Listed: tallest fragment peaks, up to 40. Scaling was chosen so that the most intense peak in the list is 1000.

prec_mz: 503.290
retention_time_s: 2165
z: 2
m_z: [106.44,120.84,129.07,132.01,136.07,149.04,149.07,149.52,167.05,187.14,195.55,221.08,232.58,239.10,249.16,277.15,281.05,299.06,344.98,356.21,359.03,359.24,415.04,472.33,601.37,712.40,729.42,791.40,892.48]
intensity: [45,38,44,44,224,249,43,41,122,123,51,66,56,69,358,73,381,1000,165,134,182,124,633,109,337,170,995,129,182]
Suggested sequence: LYQELIAR
Conf.: high
Molecular formula: C46H76N12O13; Theoretical neutral mass: 1004.5655 Da; Intensity explained: 44%; Bonds covered: 5 of 7; Protein: Homeobox protein cut (ct, P10180); Position in protein: 1089-1096; Protein's organism: Drosophila melanogaster; Precursor neutral mass: 1004.565 Da; Order taken from the database: I6-R8
Fragment annotation: {"Y immonium": 136.07, "a_2": 249.16, "b_2": 277.15, "y_6-H2O(2+)": 356.21, "y_3": 359.24, "y_4": 472.33, "y_5": 601.37, "y_6-NH3": 712.40, "y_6": 729.42, "y_7": 892.48}

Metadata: The sample originates from Drosophila melanogaster. The sample: strain: S2 cells; material: nuclear extract; extract: immunoprecipitation eluate. Digested with trypsin. Acquired on Orbitrap Fusion Lumos.